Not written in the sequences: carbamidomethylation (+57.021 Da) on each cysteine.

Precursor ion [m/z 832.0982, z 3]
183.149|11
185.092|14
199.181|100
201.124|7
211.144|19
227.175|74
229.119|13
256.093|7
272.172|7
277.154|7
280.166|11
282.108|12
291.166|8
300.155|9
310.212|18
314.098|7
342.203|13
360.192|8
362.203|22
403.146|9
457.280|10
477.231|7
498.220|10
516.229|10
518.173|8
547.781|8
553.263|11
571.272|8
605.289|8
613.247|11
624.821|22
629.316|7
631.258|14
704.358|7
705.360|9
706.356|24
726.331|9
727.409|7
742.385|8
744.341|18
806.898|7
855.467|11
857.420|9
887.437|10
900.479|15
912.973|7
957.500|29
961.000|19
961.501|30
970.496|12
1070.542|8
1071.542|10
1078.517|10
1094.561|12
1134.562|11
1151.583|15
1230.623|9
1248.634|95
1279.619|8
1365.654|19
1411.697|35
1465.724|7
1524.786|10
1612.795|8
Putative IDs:
1. ILLDSEADLIYPGHGPVVQDAGSK - very high
PTMs: none
Chemical formula: C111H176N28O37
Calculated monoisotopic mass: 2493.2751 Da
Matched intensity: 58%
From protein: Endoribonuclease LACTB2 (lactb2, A0A8C4IGB7)
Location: 183-206
Organism: Dicentrarchus labrax
Measured neutral mass: 2493.273 Da
Annotated peaks: a2 199.181; y13 1248.634; b2 227.175; y14 1411.697; y10 957.500; y14 2+ 706.356; y13 2+ 624.821; y4 362.203; y9 900.479; y12 1151.583; int(LLD) 342.203; int(LD) 229.119; y11 1094.561; y22 2+ 1134.562; y15 1524.786; int(DSEA) 403.146; y13-H2O 1230.623; int(ADL) 300.155; b8 857.420; y3 291.166; y6 605.289; y11 2+ 547.781; int(LD-CO) 201.124; y7 704.358; y5 477.231; int(IY) 277.154

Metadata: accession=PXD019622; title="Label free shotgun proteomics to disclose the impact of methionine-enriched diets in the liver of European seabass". The analysed material came from Dicentrarchus labrax. Recorded for this sample: material: liver; time: 85 days of feeding. The peptides come from proteins digested with trypsin. MS/MS acquired on Q Exactive.